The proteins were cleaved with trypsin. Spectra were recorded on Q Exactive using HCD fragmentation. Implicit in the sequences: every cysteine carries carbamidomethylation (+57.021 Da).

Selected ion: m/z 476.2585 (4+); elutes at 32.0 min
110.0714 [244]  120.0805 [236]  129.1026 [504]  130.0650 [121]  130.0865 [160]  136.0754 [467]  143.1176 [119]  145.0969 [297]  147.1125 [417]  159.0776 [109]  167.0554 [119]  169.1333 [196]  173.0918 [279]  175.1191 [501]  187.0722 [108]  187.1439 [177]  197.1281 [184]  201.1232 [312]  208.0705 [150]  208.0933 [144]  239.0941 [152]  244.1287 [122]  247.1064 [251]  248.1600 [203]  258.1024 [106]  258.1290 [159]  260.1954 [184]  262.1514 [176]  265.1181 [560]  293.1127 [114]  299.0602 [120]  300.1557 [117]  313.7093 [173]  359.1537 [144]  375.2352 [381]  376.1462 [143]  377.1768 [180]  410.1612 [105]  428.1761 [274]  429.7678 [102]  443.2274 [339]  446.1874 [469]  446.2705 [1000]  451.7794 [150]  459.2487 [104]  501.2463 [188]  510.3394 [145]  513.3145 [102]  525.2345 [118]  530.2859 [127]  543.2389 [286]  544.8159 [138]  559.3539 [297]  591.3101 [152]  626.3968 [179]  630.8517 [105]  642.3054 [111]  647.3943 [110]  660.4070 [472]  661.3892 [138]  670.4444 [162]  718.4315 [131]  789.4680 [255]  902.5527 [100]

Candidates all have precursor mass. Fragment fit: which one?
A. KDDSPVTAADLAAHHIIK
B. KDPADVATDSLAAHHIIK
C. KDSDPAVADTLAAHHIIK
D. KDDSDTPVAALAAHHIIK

A.

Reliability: 0.99
Peak labels:
110.0714,immonium H
129.1026,y1-H2O
130.0865,y1-NH3
147.1125,y1
187.1439,y3++
244.1287,b2
260.1954,y2
300.1557,internal ADL
359.1537,b3
428.1761,b4-H2O
446.1874,b4
451.7794,y8++
510.3394,y4
525.2345,b5-H2O
543.2389,b5
544.8159,y10++
630.8517,y12++
642.3054,b6
647.3943,y5
718.4315,y6
789.4680,y7
902.5527,y8